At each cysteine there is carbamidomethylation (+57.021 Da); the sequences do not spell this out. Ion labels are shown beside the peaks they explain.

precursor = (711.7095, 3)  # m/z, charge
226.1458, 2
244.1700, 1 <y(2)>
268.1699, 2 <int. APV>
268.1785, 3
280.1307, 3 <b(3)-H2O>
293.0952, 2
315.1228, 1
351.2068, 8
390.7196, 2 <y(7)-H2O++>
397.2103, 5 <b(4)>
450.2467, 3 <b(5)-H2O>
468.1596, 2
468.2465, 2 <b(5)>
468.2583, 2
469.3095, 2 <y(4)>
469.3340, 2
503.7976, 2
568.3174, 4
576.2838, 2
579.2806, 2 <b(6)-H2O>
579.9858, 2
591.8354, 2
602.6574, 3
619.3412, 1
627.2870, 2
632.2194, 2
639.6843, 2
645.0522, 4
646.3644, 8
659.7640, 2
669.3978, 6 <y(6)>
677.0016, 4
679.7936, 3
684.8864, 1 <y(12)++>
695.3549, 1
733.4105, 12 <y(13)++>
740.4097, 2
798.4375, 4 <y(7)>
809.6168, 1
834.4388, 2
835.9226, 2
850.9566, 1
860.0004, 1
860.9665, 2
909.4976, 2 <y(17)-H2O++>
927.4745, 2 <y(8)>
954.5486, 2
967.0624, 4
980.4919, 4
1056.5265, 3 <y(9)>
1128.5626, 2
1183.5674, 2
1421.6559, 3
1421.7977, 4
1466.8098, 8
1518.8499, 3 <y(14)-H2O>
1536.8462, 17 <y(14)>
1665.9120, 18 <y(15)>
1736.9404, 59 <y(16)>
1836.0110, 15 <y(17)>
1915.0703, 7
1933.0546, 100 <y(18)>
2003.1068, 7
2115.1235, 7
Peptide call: EAPVAEAPKLAEEEEAPKPK, very high, 99%
Elemental formula: C94H153N23O33
Theoretical neutral mass: 2132.1001 Da
Intensity explained: 68%
Backbone bonds with an ion: 13 of 19
Protein match: Probable elongation factor 1-gamma 1 (At1g09640, O04487)
Location: 234-253
Protein's organism: Arabidopsis thaliana

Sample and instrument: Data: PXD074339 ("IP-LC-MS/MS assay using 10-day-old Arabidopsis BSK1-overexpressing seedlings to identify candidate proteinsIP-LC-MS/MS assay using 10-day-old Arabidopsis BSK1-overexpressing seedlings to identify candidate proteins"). Species of origin: Arabidopsis thaliana. Conditions of this sample: material: seedlings; time: 10 days; extract: anti-GFP immunoprecipitation. Enzyme: trypsin. Spectra from timsTOF Pro, fragmentation method CID.